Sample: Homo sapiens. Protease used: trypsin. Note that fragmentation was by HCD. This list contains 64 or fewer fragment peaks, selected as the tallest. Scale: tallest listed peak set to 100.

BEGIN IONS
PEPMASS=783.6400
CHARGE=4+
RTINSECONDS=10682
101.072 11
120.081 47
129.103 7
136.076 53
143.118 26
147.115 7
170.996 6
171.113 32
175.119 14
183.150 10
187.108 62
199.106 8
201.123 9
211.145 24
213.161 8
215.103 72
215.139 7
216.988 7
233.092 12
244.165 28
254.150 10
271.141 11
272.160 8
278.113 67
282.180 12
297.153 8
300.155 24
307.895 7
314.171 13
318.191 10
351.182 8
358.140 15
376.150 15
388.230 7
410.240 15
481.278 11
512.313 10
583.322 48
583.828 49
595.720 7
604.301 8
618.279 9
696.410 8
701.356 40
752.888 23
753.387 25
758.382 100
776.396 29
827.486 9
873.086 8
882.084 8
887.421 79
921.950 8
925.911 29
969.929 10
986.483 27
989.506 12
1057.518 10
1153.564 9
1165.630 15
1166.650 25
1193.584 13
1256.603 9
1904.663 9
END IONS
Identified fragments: 175.119 = y1, 388.230 = y3, 604.301 = y5, 701.356 = y6, 351.182 = y6^2, 758.382 = y7, 887.421 = y8, 986.483 = y9, 1057.518 = y10, 1256.603 = y12, 215.103 = b2, 314.171 = b3, 187.108 = a2, 143.118 = AV-28 internal, 171.113 = AV internal, 183.150 = PL-28 internal, 199.106 = TP internal, 211.145 = PL internal, 271.141 = AQA internal, 282.180 = PLA internal, 300.155 = AVE internal, 410.240 = PLAQ internal, 481.278 = PLAQA internal, 101.072 = immonium Q, 120.081 = immonium F, 136.076 = immonium Y
Best match: DVVFN[Deamidated]YLHATAFQGTPLAQAVEGPSENVR (40%); or DVVFNYLHATAFQ[Deamidated]GTPLAQAVEGPSENVR (30%); or DVVFNYLHATAFQGTPLAQ[Deamidated]AVEGPSENVR (15%)
The site of the modification is ambiguous.
Taxon: Homo sapiens
Precursor neutral mass: 3130.531 Da